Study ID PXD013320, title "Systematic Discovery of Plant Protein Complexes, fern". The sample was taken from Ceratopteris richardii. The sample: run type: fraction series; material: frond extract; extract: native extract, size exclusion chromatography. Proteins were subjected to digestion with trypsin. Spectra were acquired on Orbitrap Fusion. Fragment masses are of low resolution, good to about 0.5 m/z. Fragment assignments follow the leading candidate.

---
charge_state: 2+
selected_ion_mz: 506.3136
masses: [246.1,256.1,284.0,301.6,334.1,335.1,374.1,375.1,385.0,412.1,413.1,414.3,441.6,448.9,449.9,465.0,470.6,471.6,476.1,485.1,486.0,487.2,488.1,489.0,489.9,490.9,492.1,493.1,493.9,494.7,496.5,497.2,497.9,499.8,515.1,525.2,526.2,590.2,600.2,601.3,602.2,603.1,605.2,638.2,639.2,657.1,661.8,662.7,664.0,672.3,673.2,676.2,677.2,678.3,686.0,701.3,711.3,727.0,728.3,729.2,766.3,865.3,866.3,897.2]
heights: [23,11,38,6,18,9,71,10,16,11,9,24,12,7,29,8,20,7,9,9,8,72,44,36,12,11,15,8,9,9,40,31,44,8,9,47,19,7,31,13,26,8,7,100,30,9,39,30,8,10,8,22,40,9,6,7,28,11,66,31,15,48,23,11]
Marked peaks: 246.1 [y_2]; 256.1 [a_3]; 284.0 [b_3]; 374.1 [y_3]; 375.1 [y_3 isotope]; 412.1 [b_4]; 414.3 [y_7(2+)]; 449.9 [y_8(2+)]; 487.2 [y_4]; 497.2 [precursor-H2O(2+)]; 525.2 [b_5]; 526.2 [b_5 isotope]; 600.2 [y_5]; 601.3 [y_5 isotope]; 638.2 [b_6]; 639.2 [b_6 isotope]; 711.3 [y_6-NH3]; 728.3 [y_6]; 729.2 [y_6 isotope]; 766.3 [b_7]; 865.3 [b_8]; 866.3 [b_8 isotope]
Candidate sequences: {"(ac)-AAVQLIQVK": 0.99}
Precursor mass error: +0.2 ppm
Share of listed intensity explained: 54%
Cleavages seen: 8 of 8
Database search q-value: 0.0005
Neutral mass: 1010.613 Da
Residues the ladder does not order: none